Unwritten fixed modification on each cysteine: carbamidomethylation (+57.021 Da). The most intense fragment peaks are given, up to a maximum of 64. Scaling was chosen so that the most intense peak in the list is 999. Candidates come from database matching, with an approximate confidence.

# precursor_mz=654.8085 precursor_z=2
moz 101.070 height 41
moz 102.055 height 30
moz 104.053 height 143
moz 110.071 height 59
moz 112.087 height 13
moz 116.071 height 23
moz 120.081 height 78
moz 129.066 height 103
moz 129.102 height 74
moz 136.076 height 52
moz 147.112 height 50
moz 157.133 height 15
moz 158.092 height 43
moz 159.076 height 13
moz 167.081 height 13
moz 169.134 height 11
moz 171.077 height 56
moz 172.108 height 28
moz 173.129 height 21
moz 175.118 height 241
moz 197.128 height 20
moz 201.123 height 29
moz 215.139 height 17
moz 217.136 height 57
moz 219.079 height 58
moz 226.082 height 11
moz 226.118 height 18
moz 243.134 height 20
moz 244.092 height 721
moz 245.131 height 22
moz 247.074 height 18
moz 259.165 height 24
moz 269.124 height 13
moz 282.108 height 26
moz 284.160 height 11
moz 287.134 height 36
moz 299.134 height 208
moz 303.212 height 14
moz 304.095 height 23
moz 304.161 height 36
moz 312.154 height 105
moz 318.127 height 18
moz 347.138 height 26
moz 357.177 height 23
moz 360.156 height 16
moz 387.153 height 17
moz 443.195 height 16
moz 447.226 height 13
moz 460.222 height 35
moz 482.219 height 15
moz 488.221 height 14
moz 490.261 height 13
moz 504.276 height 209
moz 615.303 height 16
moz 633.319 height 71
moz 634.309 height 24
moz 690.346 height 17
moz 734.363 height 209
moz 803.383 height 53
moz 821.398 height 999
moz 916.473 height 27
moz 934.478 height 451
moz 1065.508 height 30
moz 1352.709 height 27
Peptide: AGDMLSTESLER - 0.99
Elemental formula: C52H89N15O22S
Measured neutral mass: 1307.602 Da
Residues whose order the peaks leave open: A1-G2, S9-L10
Peaks accounted for: y7 = 821.398, b3 = 244.092, y8 = 934.478, y1 = 175.118, y4 = 504.276, y6 = 734.363, imm(M) = 104.053, b2 = 129.066, y5 = 633.319, DM-CO internal = 219.079, ML-CO internal = 217.136, y7-H2O = 803.383, y1-NH3 = 158.092, a2 = 101.070, y2-NH3 = 287.134, y2 = 304.161, a5 = 460.222, imm(E) = 102.055, LS internal = 201.123, y8-H2O = 916.473, GDM internal = 304.095, ML internal = 245.131, LS-CO internal = 173.129, LE internal = 243.134, STE internal = 318.127, DM internal = 247.074, LE-CO internal = 215.139, DML internal = 360.156, y5-H2O = 615.303, b5 = 488.221, imm(R-NH3) = 112.087, b3-H2O = 226.082

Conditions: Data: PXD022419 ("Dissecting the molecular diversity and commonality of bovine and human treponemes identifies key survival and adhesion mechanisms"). Sample conditions: material: cell pellet. The protease here was trypsin. Instrument used: Q Exactive.